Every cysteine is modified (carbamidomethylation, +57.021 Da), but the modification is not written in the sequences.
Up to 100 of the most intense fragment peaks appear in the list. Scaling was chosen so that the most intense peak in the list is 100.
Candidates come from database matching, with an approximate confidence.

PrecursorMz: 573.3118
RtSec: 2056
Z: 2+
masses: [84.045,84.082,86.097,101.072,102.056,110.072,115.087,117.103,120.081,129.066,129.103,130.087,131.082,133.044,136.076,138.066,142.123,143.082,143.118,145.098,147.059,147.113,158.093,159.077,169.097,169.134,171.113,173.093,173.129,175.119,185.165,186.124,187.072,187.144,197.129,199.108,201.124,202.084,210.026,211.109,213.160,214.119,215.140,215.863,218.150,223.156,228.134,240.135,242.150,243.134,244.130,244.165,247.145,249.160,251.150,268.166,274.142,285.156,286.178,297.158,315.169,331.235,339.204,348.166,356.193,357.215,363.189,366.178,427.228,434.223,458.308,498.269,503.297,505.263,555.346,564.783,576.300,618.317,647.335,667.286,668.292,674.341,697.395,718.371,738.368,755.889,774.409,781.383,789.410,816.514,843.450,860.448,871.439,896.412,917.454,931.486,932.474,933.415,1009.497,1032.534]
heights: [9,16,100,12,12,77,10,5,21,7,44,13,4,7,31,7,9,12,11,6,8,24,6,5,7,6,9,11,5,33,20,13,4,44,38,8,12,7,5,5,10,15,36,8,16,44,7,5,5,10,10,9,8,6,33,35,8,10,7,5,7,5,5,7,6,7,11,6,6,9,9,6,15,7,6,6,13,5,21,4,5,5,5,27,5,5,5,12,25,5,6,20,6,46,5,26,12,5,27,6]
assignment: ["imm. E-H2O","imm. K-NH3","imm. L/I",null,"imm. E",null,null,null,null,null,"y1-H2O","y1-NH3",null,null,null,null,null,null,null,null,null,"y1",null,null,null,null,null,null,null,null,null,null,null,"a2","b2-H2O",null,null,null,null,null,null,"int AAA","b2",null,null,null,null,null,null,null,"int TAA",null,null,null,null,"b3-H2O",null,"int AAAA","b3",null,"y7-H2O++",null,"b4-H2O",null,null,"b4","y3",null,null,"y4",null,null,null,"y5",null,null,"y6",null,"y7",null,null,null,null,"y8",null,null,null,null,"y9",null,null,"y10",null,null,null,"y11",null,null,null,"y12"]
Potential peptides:
1) LTAAAAAAAASEK (prob. 99%)
Explained intensity: 43%; Backbone bonds with an ion: 11 of 12; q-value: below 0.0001; Protein: Uncharacterized protein (Esi_0166_0071, D7FMD3); Location: 47-59; Taxon: Ectocarpus siliculosus; Order not fixed by the main ion series: S11-E12
Probable co-eluting peptide: HLDYDQLSR, charge 2, m/z 573.78; its peaks: 175.119 = y1 | 251.150 = b2 | 366.178 = b3 | 503.297 = y4 | 781.383 = y6 | 896.412 = y7 | 1009.497 = y8

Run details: This one is from Ectocarpus siliculosus. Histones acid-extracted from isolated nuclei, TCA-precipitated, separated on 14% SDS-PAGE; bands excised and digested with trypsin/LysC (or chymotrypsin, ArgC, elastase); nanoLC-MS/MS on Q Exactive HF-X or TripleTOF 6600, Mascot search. Recorded for this sample: strain: Ec32; material: histones from isolated nuclei; extract: acid-extracted histones, SDS-PAGE gel band, protease digest. Proteolytic enzyme: trypsin. These are HCD spectra acquired on Q Exactive HF-X.